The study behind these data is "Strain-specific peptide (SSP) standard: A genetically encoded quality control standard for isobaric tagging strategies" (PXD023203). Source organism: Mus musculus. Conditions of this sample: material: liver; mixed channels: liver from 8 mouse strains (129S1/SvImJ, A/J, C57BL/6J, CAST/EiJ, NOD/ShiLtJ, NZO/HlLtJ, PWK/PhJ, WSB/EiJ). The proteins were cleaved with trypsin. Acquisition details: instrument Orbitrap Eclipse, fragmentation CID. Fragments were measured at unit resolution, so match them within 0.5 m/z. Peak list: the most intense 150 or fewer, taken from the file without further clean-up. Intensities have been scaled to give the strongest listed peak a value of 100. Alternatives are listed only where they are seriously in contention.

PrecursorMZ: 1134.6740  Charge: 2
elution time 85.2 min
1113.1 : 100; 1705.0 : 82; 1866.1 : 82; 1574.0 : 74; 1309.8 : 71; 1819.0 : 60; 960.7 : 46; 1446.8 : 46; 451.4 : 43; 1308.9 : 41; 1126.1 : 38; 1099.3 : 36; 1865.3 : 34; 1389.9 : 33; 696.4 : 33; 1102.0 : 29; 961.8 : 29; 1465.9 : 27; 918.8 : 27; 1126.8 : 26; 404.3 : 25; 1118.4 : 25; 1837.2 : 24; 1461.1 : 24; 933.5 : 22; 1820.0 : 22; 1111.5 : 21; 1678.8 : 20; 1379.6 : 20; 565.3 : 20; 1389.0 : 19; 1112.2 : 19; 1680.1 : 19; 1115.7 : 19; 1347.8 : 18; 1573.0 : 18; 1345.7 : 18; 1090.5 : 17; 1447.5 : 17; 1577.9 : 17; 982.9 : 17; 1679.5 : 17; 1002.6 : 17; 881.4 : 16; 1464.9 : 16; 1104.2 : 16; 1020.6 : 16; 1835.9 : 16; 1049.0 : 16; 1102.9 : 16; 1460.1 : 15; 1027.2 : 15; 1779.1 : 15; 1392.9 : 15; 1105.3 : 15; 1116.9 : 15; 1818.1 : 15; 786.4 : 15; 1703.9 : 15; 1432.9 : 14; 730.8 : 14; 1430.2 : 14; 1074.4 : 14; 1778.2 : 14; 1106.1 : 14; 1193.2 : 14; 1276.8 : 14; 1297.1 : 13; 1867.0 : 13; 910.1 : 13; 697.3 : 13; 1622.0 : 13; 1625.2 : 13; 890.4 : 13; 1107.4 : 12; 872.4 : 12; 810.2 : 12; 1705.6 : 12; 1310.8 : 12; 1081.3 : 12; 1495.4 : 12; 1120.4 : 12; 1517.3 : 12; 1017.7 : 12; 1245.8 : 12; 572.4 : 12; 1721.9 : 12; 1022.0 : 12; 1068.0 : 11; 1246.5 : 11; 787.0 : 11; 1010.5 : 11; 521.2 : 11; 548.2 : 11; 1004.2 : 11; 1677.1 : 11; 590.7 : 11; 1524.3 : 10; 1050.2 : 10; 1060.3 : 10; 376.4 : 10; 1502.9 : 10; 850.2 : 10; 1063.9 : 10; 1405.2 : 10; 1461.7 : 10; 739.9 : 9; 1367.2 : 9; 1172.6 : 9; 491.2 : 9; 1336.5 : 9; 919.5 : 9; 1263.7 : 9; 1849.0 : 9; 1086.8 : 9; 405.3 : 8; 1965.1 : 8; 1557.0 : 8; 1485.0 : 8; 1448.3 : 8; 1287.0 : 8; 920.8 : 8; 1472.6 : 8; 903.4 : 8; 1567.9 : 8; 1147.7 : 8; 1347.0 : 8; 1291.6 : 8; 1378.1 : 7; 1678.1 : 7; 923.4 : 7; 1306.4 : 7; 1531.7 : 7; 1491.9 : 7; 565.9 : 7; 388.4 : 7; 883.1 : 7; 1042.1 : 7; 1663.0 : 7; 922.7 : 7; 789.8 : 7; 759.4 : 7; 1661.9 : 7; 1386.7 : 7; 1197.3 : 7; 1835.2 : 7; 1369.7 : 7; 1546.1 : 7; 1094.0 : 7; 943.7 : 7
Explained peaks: 960.7 [b6], 451.4 [y1], 1308.9 [y9], 1126.1 [prec-H2O++], 1865.3 [y14], 696.4 [y3], 961.8 [b6 M+1], 404.3 [b1], 1573.0 [b12], 1577.9 [y11], 1464.9 [y10], 1460.1 [b11], 1779.1 [y13 M+1], 1818.1 [b14], 1703.9 [b13], 1778.2 [y13], 697.3 [y3 M+1], 1245.8 [b9], 572.4 [b3-H2O], 376.4 [a1], 405.3 [b1 M+1], 1347.0 [b10], 1663.0 [y12-NH3 M+1], 922.7 [y5], 789.8 [y11++], 1661.9 [y12-NH3], 943.7 [b6-NH3]
Leading candidate: [TMTpro]-VSVTIRPGMTLLMNK[TMTpro] [99%]
Chemical formula: C88[13C]14H180N22[15N]4O26S2
Mass error: -0.9 ppm
Share of listed intensity explained: 20%
Bonds covered: 11 of 14
Measured neutral mass: 2267.333 Da